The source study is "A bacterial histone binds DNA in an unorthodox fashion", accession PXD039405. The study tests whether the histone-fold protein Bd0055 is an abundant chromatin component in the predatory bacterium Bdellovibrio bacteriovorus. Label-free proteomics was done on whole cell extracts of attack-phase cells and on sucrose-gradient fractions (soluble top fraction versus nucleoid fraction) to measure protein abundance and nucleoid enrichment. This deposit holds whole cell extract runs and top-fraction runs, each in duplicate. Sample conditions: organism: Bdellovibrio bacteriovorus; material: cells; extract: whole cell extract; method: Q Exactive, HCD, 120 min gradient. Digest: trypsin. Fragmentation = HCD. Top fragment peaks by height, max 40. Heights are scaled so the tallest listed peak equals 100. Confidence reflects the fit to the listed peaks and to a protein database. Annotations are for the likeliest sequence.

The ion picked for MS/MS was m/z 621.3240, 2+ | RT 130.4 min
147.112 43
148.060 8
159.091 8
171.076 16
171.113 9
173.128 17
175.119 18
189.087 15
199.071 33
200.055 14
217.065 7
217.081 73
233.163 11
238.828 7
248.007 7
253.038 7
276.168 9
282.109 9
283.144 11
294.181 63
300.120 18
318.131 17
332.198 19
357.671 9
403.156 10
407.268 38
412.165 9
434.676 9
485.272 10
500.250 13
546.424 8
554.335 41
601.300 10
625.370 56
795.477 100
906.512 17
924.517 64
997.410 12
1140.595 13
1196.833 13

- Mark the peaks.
  147.11 = y1, 294.18 = y2, 407.27 = y3, 554.34 = y4, 625.37 = y5, 795.48 = y7, 924.52 = y8, 1140.60 = y10, 217.08 = b2, 318.13 = b3, 276.17 = y2-H2O, 906.51 = y8-H2O, 199.07 = b2-H2O, 200.06 = b2-NH3, 300.12 = b3-H2O, 189.09 = a2, 171.11 = int GI, 332.20 = int IAF

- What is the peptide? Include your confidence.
  TN[Deamidated]TEGIAFLFK, high

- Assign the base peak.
  Assignment for m/z 795.477: y7, i.e. the last 7 residues (GIAFLFK), charge 1+.

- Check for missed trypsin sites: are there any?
  It has none.

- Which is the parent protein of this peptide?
  Dihydrolipoyl dehydrogenase (B9G79_05640, A0A1Z3N6K9, Bdellovibrio bacteriovorus), residues 96 to 106.